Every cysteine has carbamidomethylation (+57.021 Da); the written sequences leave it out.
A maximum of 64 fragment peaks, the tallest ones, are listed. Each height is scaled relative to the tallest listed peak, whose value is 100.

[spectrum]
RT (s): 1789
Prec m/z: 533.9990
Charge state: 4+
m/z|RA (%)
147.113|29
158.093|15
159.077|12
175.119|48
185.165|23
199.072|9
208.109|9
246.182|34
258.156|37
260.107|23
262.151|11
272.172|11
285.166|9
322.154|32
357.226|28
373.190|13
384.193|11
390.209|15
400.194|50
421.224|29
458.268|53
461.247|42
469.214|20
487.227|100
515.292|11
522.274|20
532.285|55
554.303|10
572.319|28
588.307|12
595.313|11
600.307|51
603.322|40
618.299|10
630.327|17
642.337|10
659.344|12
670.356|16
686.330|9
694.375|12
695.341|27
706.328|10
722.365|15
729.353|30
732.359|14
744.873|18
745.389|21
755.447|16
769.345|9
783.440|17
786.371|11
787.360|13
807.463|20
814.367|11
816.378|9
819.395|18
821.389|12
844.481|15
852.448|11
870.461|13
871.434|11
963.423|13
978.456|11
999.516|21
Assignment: RQDSLESM(ox)KFGDSNTVM(ox)R
Posterior probability: 99%
Modified residues: oxidation on M8 and oxidation on M17; Elemental formula: C85H141N27O33S2; Calculated monoisotopic mass: 2131.9627 Da; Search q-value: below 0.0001; Order not fixed by the main ion series: R1-Q2, K9-N14
Marked peaks: 158.093 is y1-NH3, 175.119 is y1, 258.156 is y2-CH4SO, 285.166 is b2, 322.154 is y2, 357.226 is y3-CH4SO, 400.194 is b3, 421.224 is y3, 469.214 is b4-H2O, 487.227 is b4, 522.274 is y4, 572.319 is a5, 600.307 is b5, 618.299 is y5-H2O, 659.344 is y6-CH4SO, 706.328 is y6-NH3, 729.353 is b6, 816.378 is b7, 963.423 is b8

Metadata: Protease: trypsin. Mass spectrometer: Q Exactive.